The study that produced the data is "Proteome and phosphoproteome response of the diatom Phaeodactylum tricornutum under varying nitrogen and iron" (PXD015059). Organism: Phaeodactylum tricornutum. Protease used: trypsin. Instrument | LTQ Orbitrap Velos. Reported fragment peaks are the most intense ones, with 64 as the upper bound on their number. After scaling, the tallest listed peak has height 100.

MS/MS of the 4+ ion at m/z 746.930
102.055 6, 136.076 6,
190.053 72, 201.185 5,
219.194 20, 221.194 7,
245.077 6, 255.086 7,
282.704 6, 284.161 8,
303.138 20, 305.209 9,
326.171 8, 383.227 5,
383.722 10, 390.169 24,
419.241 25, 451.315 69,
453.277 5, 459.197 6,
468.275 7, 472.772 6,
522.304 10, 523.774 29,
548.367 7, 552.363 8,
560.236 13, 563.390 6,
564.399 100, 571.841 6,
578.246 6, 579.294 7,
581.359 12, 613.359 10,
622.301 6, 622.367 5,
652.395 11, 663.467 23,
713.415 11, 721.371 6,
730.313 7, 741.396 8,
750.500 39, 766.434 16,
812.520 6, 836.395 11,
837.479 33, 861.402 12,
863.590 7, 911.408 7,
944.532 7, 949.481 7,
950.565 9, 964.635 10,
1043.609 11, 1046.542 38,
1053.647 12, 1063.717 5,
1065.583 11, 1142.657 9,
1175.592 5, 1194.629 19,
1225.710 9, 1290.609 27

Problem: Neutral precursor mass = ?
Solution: The neutral mass is 2983.691 Da, from (m/z − 1.00728) × 4.

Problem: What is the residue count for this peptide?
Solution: 22 residues long.

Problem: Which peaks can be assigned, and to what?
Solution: [(102.06, "Imm-E"), (190.05, "b1"), (282.70, "y2^2"), (303.14, "b2"), (305.21, "tag ion"), (326.17, "b3-64"), (390.17, "b3"), (451.32, "y1"), (459.20, "b4-18"), (560.24, "b5-18"), (564.40, "y2"), (578.25, "b5"), (663.47, "y3"), (750.50, "y4"), (861.40, "b8-18"), (863.59, "y5"), (944.53, "internal-PK[iTRAQ8plex]LDGE"), (964.64, "y6"), (1053.65, "y14^2"), (1063.72, "y7")]

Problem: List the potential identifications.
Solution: [Acetyl]-M[Oxidation]LSSTSTIPK[iTRAQ8plex]LDGEVVTLSVIK[iTRAQ8plex], confident

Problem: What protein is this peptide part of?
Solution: Pyruvate kinase (PK4a, B7FZG0), residues 1 to 22.